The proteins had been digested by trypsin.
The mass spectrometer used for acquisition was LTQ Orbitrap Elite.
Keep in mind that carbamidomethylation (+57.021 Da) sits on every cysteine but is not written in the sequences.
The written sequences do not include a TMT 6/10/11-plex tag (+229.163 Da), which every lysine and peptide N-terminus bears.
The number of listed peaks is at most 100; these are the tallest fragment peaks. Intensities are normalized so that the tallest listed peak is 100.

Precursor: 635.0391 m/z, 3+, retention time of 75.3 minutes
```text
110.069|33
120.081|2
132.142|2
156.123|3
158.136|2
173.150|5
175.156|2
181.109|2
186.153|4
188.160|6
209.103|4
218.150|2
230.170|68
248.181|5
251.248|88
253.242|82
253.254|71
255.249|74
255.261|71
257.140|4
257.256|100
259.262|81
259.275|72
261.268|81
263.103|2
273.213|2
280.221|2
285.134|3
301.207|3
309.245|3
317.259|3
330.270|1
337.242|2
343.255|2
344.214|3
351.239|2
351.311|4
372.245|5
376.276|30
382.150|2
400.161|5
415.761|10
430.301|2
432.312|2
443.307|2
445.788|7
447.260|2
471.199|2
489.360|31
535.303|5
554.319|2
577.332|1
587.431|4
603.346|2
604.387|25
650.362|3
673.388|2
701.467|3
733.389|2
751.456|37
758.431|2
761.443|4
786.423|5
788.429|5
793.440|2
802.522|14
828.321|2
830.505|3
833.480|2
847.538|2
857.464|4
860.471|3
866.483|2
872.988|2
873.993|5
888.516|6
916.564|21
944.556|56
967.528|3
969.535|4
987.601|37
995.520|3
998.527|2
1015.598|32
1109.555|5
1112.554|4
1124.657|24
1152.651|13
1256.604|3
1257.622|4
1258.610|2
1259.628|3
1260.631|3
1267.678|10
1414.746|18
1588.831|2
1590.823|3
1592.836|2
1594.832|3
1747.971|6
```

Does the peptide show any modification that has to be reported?
No modification to report.

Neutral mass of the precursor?
Subtract 1.00728 from the m/z and multiply the result by 3: 1902.095 Da.

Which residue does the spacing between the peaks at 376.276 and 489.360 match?
The difference is 113.084, which corresponds to leucine or isoleucine (L/I), residue mass 113.084.

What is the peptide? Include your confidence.
KNENAHFDIK (confidence 0.99)

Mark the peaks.
H immonium = 110.069, F immonium = 120.081, intact tag = 230.170, b2++ = 351.239, y1 = 376.276, int HFD = 400.161, b3++ = 415.761, int AHFD = 471.199, y2 = 489.360, b1 = 587.431, y3 = 604.387, b7++ = 650.362, b2 = 701.467, y4 = 751.456, a3 = 802.522, y5 = 888.516, a4 = 916.564, b4 = 944.556, a5 = 987.601, b5 = 1015.598, a6 = 1124.657, b6 = 1152.651, b8 = 1414.746